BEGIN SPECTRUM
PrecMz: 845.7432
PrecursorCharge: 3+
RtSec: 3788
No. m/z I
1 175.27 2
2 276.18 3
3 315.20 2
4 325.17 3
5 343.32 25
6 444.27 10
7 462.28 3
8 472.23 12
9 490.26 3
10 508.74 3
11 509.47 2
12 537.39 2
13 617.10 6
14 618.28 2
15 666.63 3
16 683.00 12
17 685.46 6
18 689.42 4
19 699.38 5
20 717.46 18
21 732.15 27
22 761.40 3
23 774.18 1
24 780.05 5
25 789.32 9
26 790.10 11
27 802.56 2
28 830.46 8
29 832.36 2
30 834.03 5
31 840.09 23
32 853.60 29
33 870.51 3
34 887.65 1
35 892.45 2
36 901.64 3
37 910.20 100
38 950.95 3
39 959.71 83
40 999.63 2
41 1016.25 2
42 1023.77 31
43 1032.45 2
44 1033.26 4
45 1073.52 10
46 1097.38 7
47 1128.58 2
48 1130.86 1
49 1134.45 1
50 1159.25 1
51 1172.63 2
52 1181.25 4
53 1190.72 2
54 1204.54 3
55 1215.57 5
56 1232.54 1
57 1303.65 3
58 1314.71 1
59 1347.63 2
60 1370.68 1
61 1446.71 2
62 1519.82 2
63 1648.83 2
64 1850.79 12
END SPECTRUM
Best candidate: [-17.0265]-QSGSFKVLQDMVSEESDGRPVTR
ID confidence: 0.99
Elemental formula: C106H171N31O39S | Precursor error: +0.3 ppm | Backbone bonds with an ion: 16 of 22 | Protein: PDZ and LIM domain protein 3 (PDLIM3, A0A6J0UD35) | Measured neutral mass: 2534.208 Da | Residues whose order the peaks leave open: Q1-S2, G3-S4, S13-E14, S16-D17, G18-R19, P20-V21
Matched peaks: 175.27 [y1] | 276.18 [y2] | 325.17 [b4-H2O] | 343.32 [y6²⁺ or b4] | 444.27 [y8²⁺] | 462.28 [a5] | 472.23 [y4 or b5-H2O] | 490.26 [b5] | 508.74 [y9²⁺] | 617.10 [y11²⁺] | 666.63 [y12²⁺] | 683.00 [y18³⁺ or b19-H2O³⁺] | 685.46 [y6] | 689.42 [a7] | 699.38 [b7-H2O] | 717.46 [b7] | 732.15 [y13²⁺] | 780.05 [y21³⁺] | 789.32 [y14²⁺] | 830.46 [b8] | 840.09 [p-H2O³⁺] | 853.60 [y15²⁺] | 870.51 [y8-NH3] | 910.20 [y16²⁺] | 959.71 [y17²⁺] | 1023.77 [y18²⁺] | 1032.45 [b19²⁺] | 1073.52 [b10] | 1097.38 [y19²⁺] | 1181.25 [b22²⁺] | 1204.54 [b11] | 1215.57 [y11-NH3] | 1232.54 [y11] | 1303.65 [b12] | 1519.82 [b14] | 1648.83 [b15] | 1850.79 [b17]

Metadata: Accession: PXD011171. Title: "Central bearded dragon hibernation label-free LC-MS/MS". This sample is of Pogona vitticeps origin. The proteins underwent trypsin digestion. MS instrument: Orbitrap Fusion Lumos. The fragment scans are low resolution (about ±0.5 m/z).